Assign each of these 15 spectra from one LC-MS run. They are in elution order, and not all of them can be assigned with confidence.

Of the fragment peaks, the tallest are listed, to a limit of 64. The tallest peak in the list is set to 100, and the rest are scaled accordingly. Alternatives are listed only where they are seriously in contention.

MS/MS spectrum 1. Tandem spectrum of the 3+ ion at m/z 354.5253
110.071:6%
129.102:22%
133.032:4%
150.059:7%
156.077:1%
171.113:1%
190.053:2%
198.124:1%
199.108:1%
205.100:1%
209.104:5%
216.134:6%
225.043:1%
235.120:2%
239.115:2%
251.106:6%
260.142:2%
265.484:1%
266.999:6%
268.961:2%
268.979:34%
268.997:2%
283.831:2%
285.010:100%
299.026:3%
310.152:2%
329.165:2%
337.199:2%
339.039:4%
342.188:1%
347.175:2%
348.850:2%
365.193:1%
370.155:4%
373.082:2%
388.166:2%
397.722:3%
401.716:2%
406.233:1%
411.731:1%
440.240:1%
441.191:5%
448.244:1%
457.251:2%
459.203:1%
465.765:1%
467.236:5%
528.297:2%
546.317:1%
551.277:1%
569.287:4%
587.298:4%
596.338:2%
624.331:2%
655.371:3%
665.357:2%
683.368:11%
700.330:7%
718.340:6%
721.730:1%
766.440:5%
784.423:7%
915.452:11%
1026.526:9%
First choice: KSKMKAHTM
How sure: very high
Modified residues: none
Intensity explained: 27%
Marked peaks: 915.452 y8-H2O; 150.059 y1; 700.330 y6-H2O; 718.340 y6; 251.106 y2; 110.071 imm H; 216.134 b2; 441.191 y4-H2O; 467.236 y8^2+; 569.287 y5-H2O; 587.298 y5; 370.155 y3-H2O; 397.722 b7-NH3^2+; 337.199 int KAH; 388.166 y3; 348.850 prec-NH3^3+; 310.152 int AHT; 347.175 int SKM; 329.165 int SKM-H2O; 459.203 y4; 448.244 b8-NH3^2+; 198.124 b2-H2O; 199.108 b2-NH3; 406.233 b7^2+

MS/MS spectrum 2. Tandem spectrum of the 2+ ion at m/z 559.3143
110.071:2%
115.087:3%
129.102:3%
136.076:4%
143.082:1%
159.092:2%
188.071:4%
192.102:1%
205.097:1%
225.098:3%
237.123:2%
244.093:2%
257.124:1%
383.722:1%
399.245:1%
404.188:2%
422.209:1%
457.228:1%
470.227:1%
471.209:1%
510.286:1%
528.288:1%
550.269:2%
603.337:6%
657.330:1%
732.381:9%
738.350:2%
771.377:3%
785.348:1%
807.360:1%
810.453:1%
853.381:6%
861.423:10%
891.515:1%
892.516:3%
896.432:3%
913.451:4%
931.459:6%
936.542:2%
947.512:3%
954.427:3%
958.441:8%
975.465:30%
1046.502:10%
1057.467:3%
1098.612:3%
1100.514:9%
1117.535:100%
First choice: VAHKIMQKY
How sure: moderate
Next best: KKEEVSRLE [very low]
More than one peptide fits the precursor and some of the fragments.
Marked peaks (best match): 136.076 imm Y; 947.512 y7; 936.542 b8; 110.071 imm H; 810.453 y6
Apparently also in the isolation window: AANEENRKW (2+), giving 143.082 b2; 205.097 y1; 257.124 b3; 603.337 y4; 732.381 y5; 785.348 b7; 861.423 y6; 913.451 b8; 975.465 y7; 1046.502 y8

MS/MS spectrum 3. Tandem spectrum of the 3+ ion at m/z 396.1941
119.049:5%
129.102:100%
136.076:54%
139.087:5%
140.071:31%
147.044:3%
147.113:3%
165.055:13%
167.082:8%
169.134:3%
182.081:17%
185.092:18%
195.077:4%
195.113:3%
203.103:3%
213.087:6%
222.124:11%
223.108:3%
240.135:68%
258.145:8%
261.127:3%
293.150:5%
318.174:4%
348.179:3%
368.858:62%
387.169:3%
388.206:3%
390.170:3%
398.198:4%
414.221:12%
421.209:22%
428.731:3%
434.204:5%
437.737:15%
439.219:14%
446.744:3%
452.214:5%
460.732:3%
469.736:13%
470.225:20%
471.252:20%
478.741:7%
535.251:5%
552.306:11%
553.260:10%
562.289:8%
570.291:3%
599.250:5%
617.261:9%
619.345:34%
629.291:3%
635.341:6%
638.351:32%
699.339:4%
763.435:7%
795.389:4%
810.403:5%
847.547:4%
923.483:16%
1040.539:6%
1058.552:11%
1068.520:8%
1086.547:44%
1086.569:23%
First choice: ETEKM[Oxidation]IEKY
How sure: very high
Modified residues: oxidation on M5
Intensity explained: 26%
Marked peaks: 136.076 imm Y; 421.209 y3-H2O; 470.225 b4-H2O; 182.081 y1; 439.219 y3; 469.736 y7-H2O^2+; 414.221 y6^2+; 552.306 y4; 617.261 b5-H2O; 478.741 y7^2+; 763.435 y6-CH4SO; 213.087 b2-H2O; 635.341 y5-CH4SO; 810.403 y6-NH3; 293.150 y2-NH3; 699.339 y5; 390.170 int M[Oxidation]IE; 203.103 a2; 446.744 y7-CH4SO^2+

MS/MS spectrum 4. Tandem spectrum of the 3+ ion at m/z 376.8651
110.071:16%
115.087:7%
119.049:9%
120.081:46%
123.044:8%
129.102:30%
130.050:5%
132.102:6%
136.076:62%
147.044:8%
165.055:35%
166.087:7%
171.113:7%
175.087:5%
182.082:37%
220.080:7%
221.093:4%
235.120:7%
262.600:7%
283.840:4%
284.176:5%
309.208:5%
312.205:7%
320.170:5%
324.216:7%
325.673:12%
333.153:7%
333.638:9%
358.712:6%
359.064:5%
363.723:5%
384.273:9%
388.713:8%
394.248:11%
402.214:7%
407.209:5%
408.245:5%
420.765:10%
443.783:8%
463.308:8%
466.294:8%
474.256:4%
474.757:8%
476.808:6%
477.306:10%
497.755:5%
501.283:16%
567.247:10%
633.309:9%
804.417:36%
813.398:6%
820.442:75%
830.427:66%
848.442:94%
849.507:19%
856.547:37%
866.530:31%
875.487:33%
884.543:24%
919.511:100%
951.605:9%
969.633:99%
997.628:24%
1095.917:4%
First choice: RYRSSPTVY
How sure: very high
Modified residues: none
Intensity explained: 30%
Marked peaks: 848.442 b7; 820.442 a7; 830.427 b7-H2O; 136.076 imm Y; 182.082 y1; 325.673 b5^2+; 633.309 b5-NH3; 320.170 b2; 474.256 b8^2+

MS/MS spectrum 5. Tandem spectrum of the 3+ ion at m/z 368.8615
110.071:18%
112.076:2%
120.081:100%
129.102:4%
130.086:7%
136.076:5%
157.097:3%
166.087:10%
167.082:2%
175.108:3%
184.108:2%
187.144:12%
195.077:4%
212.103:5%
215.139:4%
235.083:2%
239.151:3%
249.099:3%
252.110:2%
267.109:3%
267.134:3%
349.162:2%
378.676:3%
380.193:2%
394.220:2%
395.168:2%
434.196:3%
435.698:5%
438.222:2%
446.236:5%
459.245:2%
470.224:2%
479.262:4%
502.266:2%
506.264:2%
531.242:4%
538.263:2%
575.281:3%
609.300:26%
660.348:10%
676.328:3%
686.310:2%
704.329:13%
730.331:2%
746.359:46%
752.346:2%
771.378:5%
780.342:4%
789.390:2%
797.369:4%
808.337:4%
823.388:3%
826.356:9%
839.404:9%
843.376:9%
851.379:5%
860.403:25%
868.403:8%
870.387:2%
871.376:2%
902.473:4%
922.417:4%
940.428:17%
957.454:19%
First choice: TTLEHQKTF
How sure: very high
Modified residues: none
Intensity explained: 34%
Marked peaks: 120.081 imm F; 110.071 imm H; 660.348 y5; 166.087 y1; 771.378 y6-H2O; 902.473 y7; 267.134 y2; 175.108 a2; 789.390 y6; 394.220 int HQK; 506.264 y4-NH3; 395.168 int EHQ; 380.193 int LEH; 502.266 y8^2+

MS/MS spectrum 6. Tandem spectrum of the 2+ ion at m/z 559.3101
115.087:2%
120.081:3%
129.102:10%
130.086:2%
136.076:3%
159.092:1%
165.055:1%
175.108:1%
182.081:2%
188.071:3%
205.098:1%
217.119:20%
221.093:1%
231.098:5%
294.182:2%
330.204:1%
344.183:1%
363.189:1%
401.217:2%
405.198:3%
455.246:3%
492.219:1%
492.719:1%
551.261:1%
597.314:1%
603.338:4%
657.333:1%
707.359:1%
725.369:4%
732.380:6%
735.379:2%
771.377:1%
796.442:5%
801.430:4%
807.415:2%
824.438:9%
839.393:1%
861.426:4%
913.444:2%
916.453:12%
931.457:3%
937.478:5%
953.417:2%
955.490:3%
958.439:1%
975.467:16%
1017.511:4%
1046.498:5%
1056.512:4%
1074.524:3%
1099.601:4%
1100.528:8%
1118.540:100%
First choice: QSRPQQVKF
How sure: high
Modified residues: none
Intensity explained: 9%
Marked peaks: 824.438 b7; 796.442 a7; 725.369 b6; 120.081 imm F; 294.182 y2; 807.415 b7-NH3; 363.189 b6^2+; 597.314 b5; 707.359 b6-H2O
Apparently also in the isolation window: AANEENRKW (2+), giving 205.098 y1; 603.338 y4; 732.380 y5; 861.426 y6; 913.444 b8; 975.467 y7; 1046.498 y8

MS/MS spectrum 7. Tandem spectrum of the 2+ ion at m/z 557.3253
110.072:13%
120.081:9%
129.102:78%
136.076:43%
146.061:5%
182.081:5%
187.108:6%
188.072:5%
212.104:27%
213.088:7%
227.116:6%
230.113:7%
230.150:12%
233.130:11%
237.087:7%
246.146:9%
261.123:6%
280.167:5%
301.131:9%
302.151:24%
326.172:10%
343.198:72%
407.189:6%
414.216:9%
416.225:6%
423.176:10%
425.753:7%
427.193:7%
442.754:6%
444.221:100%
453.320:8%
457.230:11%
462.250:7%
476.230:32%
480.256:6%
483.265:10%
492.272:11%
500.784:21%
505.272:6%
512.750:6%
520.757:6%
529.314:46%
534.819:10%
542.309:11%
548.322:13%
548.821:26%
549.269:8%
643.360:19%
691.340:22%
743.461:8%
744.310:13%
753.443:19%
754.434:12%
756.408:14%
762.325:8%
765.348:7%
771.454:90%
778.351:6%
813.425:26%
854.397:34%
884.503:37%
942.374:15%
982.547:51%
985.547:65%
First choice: KTKIYHPNI
How sure: very high
Modified residues: none
Intensity explained: 47%
Marked peaks: 771.454 b6; 343.198 y3; 985.547 y8; 982.547 b8; 136.076 imm Y; 884.503 y7; 212.104 int PN; 753.443 b6-H2O; 756.408 y6; 548.322 prec-H2O^2+; 110.072 imm H; 230.150 b2; 754.434 b6-NH3; 542.309 int KIYH; 326.172 y3-NH3; 483.265 b8-NH3^2+; 414.216 int IYH; 301.131 int YH; 246.146 y2; 743.461 a6; 453.320 b4-H2O; 462.250 y4-H2O; 425.753 b7-H2O^2+; 480.256 y4; 442.754 y7^2+

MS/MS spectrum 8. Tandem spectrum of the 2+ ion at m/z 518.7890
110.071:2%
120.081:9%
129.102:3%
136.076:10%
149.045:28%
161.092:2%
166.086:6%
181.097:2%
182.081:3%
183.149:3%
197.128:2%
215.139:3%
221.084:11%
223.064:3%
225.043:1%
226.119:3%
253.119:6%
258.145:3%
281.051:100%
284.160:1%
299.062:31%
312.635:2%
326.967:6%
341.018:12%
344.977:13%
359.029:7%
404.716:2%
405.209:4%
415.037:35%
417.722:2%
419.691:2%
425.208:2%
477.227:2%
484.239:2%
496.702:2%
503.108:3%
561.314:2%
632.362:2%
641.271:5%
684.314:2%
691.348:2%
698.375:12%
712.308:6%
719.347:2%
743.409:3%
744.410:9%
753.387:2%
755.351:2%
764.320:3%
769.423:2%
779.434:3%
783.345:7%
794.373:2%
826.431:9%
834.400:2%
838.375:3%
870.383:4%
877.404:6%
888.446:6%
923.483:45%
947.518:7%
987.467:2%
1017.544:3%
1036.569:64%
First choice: LPQHRFPAA
How sure: very high
Modified residues: none
Intensity explained: 31%
Marked peaks: 1036.569 prec; 923.483 y8; 698.375 y6; 826.431 y7; 120.081 imm F; 947.518 b8; 405.209 y4; 258.145 y3; 183.149 a2; 779.434 b6; 632.362 b5; 161.092 y2; 561.314 y5; 110.071 imm H

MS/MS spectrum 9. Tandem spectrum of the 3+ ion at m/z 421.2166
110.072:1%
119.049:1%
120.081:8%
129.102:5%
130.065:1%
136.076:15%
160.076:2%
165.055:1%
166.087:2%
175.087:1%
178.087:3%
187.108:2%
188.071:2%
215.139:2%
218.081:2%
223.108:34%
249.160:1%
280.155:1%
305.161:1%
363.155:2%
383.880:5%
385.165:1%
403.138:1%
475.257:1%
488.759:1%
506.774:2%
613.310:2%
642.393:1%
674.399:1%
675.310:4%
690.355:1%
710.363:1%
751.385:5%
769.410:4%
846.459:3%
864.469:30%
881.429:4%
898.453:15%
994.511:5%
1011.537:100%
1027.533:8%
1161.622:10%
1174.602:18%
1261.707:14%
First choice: SYLERYQRF
How sure: very high
Modified residues: none
Intensity explained: 64%
Marked peaks: 1011.537 y7; 223.108 a2; 1174.602 y8; 136.076 imm Y; 898.453 y6; 120.081 imm F; 994.511 y7-NH3; 769.410 y5; 881.429 y6-NH3; 613.310 y4; 166.087 y1; 305.161 y2-NH3

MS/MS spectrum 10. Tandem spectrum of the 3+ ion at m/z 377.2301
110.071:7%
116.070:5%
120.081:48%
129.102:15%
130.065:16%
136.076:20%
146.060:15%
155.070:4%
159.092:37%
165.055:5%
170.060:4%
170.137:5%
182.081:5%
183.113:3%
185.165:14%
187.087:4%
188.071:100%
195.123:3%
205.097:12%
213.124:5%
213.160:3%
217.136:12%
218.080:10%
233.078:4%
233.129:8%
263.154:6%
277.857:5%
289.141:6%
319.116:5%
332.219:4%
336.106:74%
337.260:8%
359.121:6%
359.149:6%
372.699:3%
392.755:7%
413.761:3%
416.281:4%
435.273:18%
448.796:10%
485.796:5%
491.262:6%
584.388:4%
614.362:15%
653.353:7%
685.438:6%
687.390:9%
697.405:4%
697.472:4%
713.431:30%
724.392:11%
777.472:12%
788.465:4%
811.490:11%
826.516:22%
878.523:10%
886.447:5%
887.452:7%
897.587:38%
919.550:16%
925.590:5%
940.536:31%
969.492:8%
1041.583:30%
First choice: IVKRSLEVW
How sure: high
Modified residues: none
Intensity explained: 17%
Marked peaks: 897.587 a8; 159.092 imm W; 826.516 b7; 185.165 a2; 205.097 y1; 925.590 b8; 187.087 y1-H2O; 584.388 b5; 697.472 b6; 413.761 b7^2+; 213.160 b2

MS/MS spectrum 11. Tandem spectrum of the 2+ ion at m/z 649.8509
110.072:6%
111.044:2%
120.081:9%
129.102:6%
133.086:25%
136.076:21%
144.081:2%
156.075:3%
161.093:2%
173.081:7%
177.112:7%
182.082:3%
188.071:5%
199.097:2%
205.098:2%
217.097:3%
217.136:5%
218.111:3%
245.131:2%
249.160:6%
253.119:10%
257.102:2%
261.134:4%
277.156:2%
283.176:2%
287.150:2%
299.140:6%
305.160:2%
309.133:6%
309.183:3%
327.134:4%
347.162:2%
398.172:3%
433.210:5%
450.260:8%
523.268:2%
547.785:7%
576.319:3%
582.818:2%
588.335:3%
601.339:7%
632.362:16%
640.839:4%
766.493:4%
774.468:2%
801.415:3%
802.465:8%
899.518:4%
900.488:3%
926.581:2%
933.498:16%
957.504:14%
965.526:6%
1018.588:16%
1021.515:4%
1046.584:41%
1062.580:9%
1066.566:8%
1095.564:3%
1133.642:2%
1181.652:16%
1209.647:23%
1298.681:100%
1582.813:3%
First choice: FPSRKSVMLYA
How sure: very high
Modified residues: none
Intensity explained: 34%
Marked peaks: 1046.584 b9; 1209.647 b10; 136.076 imm Y; 933.498 b8; 1181.652 a10; 1018.588 a9; 253.119 y2; 120.081 imm F; 802.465 b7; 217.136 a2; 640.839 prec-H2O^2+; 576.319 y10^2+; 245.131 b2; 774.468 a7

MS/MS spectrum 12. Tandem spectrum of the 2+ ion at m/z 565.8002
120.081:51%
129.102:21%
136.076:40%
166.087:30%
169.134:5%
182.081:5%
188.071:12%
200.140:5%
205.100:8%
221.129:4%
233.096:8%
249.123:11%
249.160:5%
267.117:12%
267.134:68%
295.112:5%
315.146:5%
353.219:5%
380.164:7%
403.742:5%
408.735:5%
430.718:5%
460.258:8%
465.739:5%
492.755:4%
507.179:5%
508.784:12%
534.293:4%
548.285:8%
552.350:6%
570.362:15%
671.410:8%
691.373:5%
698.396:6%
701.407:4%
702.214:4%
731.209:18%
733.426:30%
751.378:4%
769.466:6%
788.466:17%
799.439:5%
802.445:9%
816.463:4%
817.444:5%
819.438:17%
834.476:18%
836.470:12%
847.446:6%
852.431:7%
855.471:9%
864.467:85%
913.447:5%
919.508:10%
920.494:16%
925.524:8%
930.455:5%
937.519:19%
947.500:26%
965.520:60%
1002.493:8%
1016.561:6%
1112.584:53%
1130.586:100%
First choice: KAKEIYMTF
How sure: very high
Modified residues: none
Intensity explained: 63%
Marked peaks: 1130.586 prec; 864.467 b7; 267.134 y2; 965.520 b8; 120.081 imm F; 136.076 imm Y; 166.087 y1; 733.426 b6; 947.500 b8-H2O; 937.519 a8; 570.362 b5; 836.470 a7; 267.117 int YM-CO; 249.123 y2-H2O; 233.096 int MT; 1002.493 y8; 205.100 int MT-CO; 380.164 y3-H2O; 552.350 b5-H2O; 847.446 b7-NH3; 200.140 b2; 913.447 y7-H2O; 295.112 int YM; 534.293 int KEIY

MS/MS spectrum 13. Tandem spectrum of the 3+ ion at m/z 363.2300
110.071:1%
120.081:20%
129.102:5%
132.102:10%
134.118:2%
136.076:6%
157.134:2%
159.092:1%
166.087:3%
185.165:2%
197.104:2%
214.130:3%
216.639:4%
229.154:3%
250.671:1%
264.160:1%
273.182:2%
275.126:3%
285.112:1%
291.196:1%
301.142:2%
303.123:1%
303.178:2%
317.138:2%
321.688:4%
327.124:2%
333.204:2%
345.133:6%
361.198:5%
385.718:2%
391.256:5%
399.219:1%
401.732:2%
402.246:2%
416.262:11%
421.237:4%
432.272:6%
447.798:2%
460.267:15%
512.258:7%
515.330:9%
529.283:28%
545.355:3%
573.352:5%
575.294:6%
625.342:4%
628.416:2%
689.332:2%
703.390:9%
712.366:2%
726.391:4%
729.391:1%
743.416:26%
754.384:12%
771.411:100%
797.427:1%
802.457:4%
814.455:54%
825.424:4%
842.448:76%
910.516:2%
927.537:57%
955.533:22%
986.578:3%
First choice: GRFVLVQRL
How sure: high
Modified residues: none
Intensity explained: 15%
Marked peaks: 120.081 imm F; 460.267 b4; 416.262 y3; 132.102 y1; 515.330 y4; 432.272 a4; 573.352 b5; 361.198 b3; 545.355 a5; 214.130 b2; 628.416 y5; 197.104 b2-NH3; 333.204 a3

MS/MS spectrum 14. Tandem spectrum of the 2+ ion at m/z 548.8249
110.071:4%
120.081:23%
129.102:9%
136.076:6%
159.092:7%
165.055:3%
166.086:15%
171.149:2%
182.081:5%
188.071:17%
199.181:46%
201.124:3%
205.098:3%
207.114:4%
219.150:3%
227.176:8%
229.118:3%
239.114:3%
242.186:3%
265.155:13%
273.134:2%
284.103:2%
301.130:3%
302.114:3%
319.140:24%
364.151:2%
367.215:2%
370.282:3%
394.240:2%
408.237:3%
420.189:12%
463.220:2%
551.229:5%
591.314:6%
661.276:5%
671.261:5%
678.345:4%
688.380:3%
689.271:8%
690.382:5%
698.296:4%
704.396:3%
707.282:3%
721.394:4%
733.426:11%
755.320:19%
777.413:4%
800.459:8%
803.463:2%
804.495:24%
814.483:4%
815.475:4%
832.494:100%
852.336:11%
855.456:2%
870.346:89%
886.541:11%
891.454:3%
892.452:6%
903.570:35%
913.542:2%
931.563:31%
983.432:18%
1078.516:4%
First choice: KIKSFEVVF
How sure: very high
Modified residues: none
Intensity explained: 40%
Marked peaks: 832.494 b7; 903.570 a8; 931.563 b8; 804.495 a7; 120.081 imm F; 166.086 y1; 265.155 y2; 733.426 b6; 814.483 b7-H2O; 408.237 b7-NH3^2+; 242.186 b2; 370.282 b3; 367.215 b6^2+; 463.220 int SFEV; 855.456 y7; 364.151 int SFE
Apparently also in the isolation window: IIDGFMTHY (2+), giving 182.081 y1; 227.176 b2; 319.140 y2; 420.189 y3; 551.229 y4; 698.296 y5; 755.320 y6; 870.346 y7; 983.432 y8

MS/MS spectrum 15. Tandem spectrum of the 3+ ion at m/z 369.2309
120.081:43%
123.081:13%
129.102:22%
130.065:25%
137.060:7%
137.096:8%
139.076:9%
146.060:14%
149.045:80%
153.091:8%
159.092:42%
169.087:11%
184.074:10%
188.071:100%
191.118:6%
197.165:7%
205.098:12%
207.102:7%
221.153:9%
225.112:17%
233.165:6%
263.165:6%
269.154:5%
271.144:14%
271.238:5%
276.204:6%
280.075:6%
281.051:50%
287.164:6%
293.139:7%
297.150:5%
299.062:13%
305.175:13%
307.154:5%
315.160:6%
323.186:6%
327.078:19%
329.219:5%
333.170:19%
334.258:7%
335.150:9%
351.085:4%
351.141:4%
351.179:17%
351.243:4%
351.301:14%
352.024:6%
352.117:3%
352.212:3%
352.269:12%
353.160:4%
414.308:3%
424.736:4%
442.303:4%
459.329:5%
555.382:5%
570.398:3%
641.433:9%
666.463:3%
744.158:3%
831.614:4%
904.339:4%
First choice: KSLLKIFAW
How sure: high
Modified residues: none
Intensity explained: 15%
Marked peaks: 120.081 imm F; 159.092 imm W; 205.098 y1; 329.219 b3; 442.303 b4; 414.308 a4; 570.398 b5; 666.463 b6-NH3

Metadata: Sample origin: Homo sapiens. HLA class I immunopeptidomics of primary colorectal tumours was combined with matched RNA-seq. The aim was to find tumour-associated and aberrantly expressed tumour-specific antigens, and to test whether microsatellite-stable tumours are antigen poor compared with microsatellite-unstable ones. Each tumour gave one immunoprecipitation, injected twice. Conditions of this sample: material: primary tumor tissue (colon); clinical group: colorectal adenocarcinoma; extract: HLA class I peptides (W6/32 immunoprecipitation). The analysis was done without digesting the sample with a protease. Acquisition instrument: Orbitrap Ascend.